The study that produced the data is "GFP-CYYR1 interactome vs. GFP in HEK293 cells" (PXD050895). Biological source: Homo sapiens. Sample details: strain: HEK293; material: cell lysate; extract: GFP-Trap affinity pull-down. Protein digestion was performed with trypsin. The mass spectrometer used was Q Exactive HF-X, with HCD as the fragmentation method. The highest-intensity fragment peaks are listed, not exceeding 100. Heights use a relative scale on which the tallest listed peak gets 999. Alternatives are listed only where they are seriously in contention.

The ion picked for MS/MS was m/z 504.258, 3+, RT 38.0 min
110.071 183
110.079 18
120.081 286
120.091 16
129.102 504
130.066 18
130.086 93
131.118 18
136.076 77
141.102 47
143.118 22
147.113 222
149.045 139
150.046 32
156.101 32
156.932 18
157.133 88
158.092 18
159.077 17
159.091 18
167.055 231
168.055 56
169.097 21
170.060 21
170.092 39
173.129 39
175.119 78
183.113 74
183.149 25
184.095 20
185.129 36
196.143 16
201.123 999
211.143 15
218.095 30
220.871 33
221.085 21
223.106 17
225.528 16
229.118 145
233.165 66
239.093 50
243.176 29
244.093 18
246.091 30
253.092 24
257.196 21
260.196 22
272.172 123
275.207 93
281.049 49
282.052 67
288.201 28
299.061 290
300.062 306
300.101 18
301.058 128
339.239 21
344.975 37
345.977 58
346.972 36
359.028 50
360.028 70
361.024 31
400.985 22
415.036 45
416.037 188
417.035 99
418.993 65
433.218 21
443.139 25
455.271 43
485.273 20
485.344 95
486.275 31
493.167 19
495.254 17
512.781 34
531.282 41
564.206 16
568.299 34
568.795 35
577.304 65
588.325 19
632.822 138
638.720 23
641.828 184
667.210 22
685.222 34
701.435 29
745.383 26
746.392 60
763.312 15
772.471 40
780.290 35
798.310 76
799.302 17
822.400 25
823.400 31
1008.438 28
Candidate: DLEEDHACIPIKK, confident
PTMs: none | Formula: C65H107N17O22S | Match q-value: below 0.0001
Interpreted peaks:
147.113  y1
275.207  y2
485.344  y4
243.176  y4^2
701.435  y6
772.471  y7
455.271  y8^2
512.781  y9^2
577.304  y10^2
641.828  y11^2
229.118  b2
129.102  y1-18
130.086  y1-17
257.196  y2-18
568.299  y10-18^2
568.795  y10-17^2
632.822  y11-18^2
201.123  a2
339.239  int PIK
110.071  H immonium